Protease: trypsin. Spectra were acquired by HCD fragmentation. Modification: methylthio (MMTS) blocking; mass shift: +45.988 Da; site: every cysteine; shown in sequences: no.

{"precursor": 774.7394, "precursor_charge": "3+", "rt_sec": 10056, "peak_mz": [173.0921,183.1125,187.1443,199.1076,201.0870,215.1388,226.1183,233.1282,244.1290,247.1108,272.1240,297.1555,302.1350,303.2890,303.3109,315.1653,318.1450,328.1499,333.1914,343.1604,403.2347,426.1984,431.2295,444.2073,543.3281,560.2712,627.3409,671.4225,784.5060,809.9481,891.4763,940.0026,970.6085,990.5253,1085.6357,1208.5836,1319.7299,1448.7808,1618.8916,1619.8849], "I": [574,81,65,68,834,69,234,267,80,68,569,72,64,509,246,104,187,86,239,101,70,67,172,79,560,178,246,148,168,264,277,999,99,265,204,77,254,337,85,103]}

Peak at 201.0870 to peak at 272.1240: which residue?
A residue mass of 71.0371, that of alanine (A), matches the observed gap of 71.0370.

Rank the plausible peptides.
AEAATPYGIESFDSVLKPLWK 99%

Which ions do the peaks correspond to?
* 173.09 = a2
* 199.11 = int TP
* 201.09 = b2
* 244.13 = a3
* 272.12 = b3
* 302.14 = int DSV
* 315.17 = a4
* 318.15 = int PYG
* 333.19 = y2
* 343.16 = b4
* 426.20 = b5-H2O
* 431.23 = int PYGI
* 444.21 = b5
* 543.33 = y4
* 560.27 = int PYGIE
* 671.42 = y5
* 784.51 = y6
* 809.95 = y14 2+
* 891.48 = y15 2+
* 940.00 = y16 2+
* 970.61 = y8
* 990.53 = y17 2+
* 1085.64 = y9
* 1319.73 = y11
* 1448.78 = y12
* 1618.89 = y14
* 1619.88 = y14 M+1

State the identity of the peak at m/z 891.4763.
The identity of the m/z 891.4763 peak is y15 2+: the last 15 residues (YGIESFDSVLKPLWK), charge 2+.

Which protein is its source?
Splicing factor 3B subunit 1 (Sf3b1, Q99NB9), residues 713 to 733.

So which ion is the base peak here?
At m/z 940.0026 the ion is y16 2+, which denotes the last 16 residues (PYGIESFDSVLKPLWK), charge 2+.

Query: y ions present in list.
y2, y4, y5, y6, y8, y9, y11, y12, y14, y15, y16 and y17.